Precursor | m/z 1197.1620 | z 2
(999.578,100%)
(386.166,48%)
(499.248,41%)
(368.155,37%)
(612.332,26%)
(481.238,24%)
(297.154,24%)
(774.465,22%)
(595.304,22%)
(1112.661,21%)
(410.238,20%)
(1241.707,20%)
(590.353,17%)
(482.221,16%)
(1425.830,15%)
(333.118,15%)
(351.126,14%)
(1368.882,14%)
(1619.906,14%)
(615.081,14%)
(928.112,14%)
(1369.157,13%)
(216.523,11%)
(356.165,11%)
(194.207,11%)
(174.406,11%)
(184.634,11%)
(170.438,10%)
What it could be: {"[Acetyl]-QNTIILNELAEIPQALQTTLK": "40%"}
Measured neutral mass: 2392.309 Da
Assigned peaks: y(9) (999.578), b(3) (386.166), b(4) (499.248), b(3)-H2O (368.155), b(5) (612.332), b(4)-H2O (481.238), internal-PQA (297.154), y(7) (774.465), b(5)-NH3 (595.304), y(10) (1112.661), internal-IPQA (410.238), y(11) (1241.707), y(5) (590.353), b(4)-NH3 (482.221), y(13) (1425.830)

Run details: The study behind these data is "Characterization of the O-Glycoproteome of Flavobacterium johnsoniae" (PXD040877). Sampled organism(s): Flavobacterium johnsoniae UW101. Digestion enzyme: trypsin. These spectra were measured on Orbitrap Fusion Lumos.